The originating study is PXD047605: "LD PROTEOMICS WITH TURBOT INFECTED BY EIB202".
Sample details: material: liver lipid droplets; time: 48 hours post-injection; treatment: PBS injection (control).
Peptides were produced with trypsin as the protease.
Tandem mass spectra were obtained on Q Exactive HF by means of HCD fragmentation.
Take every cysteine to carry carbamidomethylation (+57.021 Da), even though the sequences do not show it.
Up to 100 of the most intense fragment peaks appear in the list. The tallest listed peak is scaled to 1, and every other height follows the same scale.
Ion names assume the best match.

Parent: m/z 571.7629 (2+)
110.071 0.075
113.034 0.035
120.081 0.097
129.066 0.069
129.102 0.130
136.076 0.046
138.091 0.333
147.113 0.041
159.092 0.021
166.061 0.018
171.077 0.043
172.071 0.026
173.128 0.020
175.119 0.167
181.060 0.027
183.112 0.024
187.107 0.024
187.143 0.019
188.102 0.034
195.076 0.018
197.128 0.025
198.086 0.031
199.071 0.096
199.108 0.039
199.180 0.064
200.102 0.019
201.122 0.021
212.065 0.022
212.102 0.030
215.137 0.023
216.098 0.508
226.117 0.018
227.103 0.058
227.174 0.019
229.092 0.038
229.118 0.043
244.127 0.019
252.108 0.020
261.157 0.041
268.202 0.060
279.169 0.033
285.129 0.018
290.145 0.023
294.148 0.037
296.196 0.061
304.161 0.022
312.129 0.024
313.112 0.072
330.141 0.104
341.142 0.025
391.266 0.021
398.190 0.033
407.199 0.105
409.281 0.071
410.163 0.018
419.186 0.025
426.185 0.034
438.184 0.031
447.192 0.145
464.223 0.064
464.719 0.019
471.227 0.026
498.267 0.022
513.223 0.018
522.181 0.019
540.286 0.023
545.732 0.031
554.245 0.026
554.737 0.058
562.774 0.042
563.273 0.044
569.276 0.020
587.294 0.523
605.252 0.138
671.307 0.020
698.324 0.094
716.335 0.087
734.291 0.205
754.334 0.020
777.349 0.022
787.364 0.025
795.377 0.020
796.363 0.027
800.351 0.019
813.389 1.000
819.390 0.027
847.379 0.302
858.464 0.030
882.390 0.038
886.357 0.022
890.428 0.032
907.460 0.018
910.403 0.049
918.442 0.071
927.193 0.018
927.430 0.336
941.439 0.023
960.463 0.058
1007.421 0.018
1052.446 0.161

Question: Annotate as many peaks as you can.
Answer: y1+ (175.119), y2+ (304.161), y4+ (587.294), y4++ (294.148), y5+ (716.335), y6+ (813.389), y6++ (407.199), y7+ (927.430), y7++ (464.223), b2+ (216.098), b3+ (330.141), y5-H2O+ (698.324), y6-H2O+ (795.377), y6-NH3+ (796.363), y6-H2O++ (398.190), y7-NH3+ (910.403), b2-H2O+ (198.086), b2-NH3+ (199.071), b3-H2O+ (312.129), b3-NH3+ (313.112), b4-NH3+ (410.163), a2+ (188.102), int PE-CO (199.108), int NP (212.102), int PE (227.103), int NN (229.092), imm W (159.092)

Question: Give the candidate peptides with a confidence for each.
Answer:
* TNNPEPWER (almost certain, 99%)

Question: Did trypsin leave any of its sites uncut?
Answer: No missed cleavages.

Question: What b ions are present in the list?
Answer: b2 and b3.